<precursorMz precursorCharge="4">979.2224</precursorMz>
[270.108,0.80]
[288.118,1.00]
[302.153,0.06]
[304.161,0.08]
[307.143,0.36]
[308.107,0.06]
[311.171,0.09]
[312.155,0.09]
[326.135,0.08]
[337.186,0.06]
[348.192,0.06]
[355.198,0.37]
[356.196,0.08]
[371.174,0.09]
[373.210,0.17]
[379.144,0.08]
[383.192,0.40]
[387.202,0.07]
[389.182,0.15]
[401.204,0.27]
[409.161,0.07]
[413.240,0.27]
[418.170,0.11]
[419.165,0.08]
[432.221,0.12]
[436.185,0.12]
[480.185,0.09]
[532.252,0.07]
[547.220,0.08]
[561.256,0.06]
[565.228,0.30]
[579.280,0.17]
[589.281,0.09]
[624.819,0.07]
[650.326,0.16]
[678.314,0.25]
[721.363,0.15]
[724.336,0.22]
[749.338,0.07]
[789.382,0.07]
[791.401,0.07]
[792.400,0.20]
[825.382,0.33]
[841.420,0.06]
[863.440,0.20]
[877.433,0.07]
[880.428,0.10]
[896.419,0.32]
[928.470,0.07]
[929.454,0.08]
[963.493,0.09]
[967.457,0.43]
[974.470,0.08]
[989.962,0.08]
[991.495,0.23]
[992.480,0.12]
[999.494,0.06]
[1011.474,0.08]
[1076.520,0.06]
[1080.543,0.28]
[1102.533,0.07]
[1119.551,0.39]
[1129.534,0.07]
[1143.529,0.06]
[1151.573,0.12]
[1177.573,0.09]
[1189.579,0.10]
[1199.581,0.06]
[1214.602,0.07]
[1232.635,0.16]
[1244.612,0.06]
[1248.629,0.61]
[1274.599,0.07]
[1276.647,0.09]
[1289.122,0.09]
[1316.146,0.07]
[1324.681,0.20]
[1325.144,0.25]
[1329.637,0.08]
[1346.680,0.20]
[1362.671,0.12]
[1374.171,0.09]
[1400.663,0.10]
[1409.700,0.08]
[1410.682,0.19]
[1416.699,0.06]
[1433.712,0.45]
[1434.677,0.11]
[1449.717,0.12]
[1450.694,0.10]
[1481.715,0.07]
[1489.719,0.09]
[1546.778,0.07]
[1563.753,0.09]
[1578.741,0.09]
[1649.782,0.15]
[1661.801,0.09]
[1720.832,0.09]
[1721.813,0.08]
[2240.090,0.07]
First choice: ADTIMGVTFC[+57.0215]AVAAEHPLATHAAESNPALAAFIEEC[+57.0215]K
P(correct): 99%
Monoisotopic mass: 3912.8485 Da
Intensity explained: 51%
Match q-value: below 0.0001
Source protein: Leucine--tRNA ligase (leuS, Q1LJ30)
Residues whose order the peaks leave open: A1-T3, G6-T8, V12-A13, A14-H16, P17-T20, C36-K37
Peak assignments:
270.108  b(3)-18
288.118  b(3)
302.153  int. IMG
307.143  y(2)
308.107  int. FC[+57.0215]
348.192  int. VTF
373.210  a(4)
379.144  int. FC[+57.0215]A
383.192  b(4)-18
389.182  int. MGVT
401.204  b(4)
418.170  y(3)-18
419.165  y(3)-17
436.185  y(3)
532.252  b(5)
547.220  y(4)-18
565.228  y(4)
624.819  y(11)(2+)
678.314  y(5)
789.382  b(8)
825.382  y(6)
896.419  y(7)
929.454  y(17)(2+)
967.457  y(8)
1080.543  y(9)
1151.573  y(10)
1244.612  y(23)-18(2+)
1248.629  y(11)
1289.122  y(24)(2+)
1316.146  y(25)-17(2+)
1362.671  y(12)
1374.171  y(26)(2+)
1409.700  y(27)(2+)
1449.717  y(13)
1489.719  y(28)(2+)
1578.741  y(14)
1649.782  y(15)
1720.832  y(16)
2240.090  y(21)

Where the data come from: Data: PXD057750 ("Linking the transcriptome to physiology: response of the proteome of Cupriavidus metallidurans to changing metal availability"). Organism(s): Cupriavidus metallidurans CH34. Sample details: medium: Tris-buffered mineral salt medium with sodium gluconate. Digestion: trypsin. Mass spectrometer: Orbitrap Exploris 480. Fragmentation method: HCD.